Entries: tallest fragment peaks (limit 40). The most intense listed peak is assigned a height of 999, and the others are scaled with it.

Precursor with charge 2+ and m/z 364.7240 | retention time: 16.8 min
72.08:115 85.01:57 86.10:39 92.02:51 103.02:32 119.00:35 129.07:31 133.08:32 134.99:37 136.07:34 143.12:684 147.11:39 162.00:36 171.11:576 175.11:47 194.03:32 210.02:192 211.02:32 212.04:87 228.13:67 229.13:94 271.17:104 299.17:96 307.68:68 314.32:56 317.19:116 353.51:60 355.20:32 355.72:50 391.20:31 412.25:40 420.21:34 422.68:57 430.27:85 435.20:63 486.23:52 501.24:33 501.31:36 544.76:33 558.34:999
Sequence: AVGAIAAR
Match probability: 0.90
Chemical formula: C31H57N11O9
From protein: Peroxisomal and mitochondrial division factor 2 (L484_021397, W9RHF1)
Protein positions: 73-80
Residues whose order the peaks leave open: A1-V2, A6-R8
Assignments:
558.34  y6
143.12  a2
171.11  b2
317.19  y3
72.08  immonium V
271.17  a4
299.17  b4
229.13  y2-17
430.27  y4
228.13  b3
355.72  p-18^2
412.25  b5
86.10  immonium L/I
501.31  y5
129.07  int(GA)

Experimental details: The sample comes from Morus alba. Recorded for this sample: material: suspension culture cells; extract: total protein, phenol extraction, tryptic digest. The proteins were cleaved with trypsin. The measurements used 6550 iFunnel Q-TOF LC/MS as the mass spectrometer and CID for fragmentation.